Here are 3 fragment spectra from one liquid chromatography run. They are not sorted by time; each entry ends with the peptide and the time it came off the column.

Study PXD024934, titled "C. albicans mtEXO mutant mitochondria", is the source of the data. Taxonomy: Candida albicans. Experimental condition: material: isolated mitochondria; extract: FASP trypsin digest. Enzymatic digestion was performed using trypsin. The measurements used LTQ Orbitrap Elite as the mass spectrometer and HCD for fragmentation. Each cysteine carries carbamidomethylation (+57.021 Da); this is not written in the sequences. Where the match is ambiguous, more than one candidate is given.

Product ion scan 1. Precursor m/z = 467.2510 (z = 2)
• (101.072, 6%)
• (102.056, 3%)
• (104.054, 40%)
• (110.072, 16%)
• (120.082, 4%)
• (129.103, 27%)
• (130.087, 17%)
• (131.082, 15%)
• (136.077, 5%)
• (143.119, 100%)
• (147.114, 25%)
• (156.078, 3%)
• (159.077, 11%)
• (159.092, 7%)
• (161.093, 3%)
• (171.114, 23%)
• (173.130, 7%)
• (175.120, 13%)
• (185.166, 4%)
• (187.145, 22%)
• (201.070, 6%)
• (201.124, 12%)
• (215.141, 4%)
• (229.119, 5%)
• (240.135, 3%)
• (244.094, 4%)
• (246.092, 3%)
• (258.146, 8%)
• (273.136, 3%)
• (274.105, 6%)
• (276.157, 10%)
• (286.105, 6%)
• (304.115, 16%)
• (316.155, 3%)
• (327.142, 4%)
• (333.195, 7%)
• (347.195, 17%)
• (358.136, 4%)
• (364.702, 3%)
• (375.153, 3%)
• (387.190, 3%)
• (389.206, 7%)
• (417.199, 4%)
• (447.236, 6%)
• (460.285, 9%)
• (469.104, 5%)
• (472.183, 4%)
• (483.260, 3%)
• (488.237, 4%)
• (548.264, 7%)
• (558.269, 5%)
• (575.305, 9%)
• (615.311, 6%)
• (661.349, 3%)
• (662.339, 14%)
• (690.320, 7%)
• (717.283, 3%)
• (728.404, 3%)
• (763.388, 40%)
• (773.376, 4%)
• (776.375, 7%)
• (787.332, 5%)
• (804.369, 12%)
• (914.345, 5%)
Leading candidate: AVTSDIAEK - 99%
Fragment assignments: 102.056 (E immonium), 129.103 (y1-H2O), 130.087 (y1-NH3), 143.119 (a2), 147.114 (y1), 171.114 (b2), 173.130 (int(VT-CO)), 201.124 (int(VT)), 229.119 (int(DI)), 258.146 (y2-H2O), 276.157 (y2), 286.105 (int(TSD-H2O)), 304.115 (int(TSD)), 347.195 (y3), 387.190 (int(SDIA)), 417.199 (int(TSDI)), 575.305 (y5), 662.339 (y6), 763.388 (y7)
Elution time: 27.0 minutes

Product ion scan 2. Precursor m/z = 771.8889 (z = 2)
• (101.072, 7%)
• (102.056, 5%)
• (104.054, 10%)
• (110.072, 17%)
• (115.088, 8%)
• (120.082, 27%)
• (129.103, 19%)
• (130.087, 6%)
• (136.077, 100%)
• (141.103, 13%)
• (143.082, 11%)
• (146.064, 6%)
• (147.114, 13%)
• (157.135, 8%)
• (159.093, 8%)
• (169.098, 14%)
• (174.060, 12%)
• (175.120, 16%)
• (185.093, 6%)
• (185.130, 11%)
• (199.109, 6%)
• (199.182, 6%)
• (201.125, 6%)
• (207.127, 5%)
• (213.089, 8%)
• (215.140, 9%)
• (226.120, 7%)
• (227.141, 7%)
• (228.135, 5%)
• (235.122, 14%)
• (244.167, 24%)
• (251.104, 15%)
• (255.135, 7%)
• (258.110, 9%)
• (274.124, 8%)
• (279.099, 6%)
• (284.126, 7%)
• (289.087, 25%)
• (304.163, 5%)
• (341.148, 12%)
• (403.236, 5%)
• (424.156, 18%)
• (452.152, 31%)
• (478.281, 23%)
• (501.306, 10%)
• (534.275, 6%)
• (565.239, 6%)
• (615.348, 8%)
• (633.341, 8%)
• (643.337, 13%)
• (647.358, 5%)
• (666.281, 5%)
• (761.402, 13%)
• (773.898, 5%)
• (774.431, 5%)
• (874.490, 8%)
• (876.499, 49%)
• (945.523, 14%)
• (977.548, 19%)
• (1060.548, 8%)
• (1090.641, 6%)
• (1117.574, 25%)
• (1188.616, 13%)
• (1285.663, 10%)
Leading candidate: AADPAGDALNLMVER - 99%
Fragment assignments: 102.056 (E immonium), 104.054 (M immonium), 115.088 (a2), 143.082 (b2), 175.120 (y1), 226.120 (int(PAG)), 258.110 (b3), 284.126 (int(ADP)), 304.163 (y2), 341.148 (int(DPAG)), 403.236 (y3), 534.275 (y4), 643.337 (y12^2+), 647.358 (y5), 761.402 (y6), 874.490 (y7), 945.523 (y8), 1060.548 (y9), 1117.574 (y10), 1188.616 (y11), 1285.663 (y12)
Elution time: 107.4 minutes

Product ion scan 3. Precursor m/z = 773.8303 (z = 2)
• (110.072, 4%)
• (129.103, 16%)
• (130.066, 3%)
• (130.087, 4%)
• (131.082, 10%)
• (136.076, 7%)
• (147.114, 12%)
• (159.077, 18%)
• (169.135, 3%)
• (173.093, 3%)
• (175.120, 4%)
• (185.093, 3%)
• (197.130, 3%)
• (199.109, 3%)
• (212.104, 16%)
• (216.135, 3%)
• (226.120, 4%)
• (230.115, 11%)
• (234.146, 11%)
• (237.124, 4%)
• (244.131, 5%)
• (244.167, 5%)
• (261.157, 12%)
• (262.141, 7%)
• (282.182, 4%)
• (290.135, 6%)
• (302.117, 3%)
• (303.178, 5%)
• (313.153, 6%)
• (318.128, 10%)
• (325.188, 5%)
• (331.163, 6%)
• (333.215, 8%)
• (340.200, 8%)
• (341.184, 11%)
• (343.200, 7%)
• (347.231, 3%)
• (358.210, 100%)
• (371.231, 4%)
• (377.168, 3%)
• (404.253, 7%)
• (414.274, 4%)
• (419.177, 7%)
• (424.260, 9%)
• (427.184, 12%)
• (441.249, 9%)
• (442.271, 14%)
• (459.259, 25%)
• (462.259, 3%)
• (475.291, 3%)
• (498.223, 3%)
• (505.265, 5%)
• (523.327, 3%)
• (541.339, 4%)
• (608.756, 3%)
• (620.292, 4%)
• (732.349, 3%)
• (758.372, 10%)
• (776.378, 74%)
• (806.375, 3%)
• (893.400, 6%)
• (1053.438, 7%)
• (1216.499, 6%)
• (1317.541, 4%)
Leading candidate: SAATYCSWDKDDK - 99%
Fragment assignments: 129.103 (y1-H2O), 130.087 (y1-NH3), 131.082 (a2), 136.076 (Y immonium), 147.114 (y1), 159.077 (b2), 212.104 (b3-H2O), 230.115 (b3), 244.131 (y2-H2O), 262.141 (y2), 313.153 (b4-H2O), 331.163 (b4), 377.168 (y3), 505.265 (y4), 608.756 (y9^2+), 620.292 (y5), 806.375 (y6), 893.400 (y7), 1053.438 (y8), 1216.499 (y9), 1317.541 (y10)
Elution time: 36.4 minutes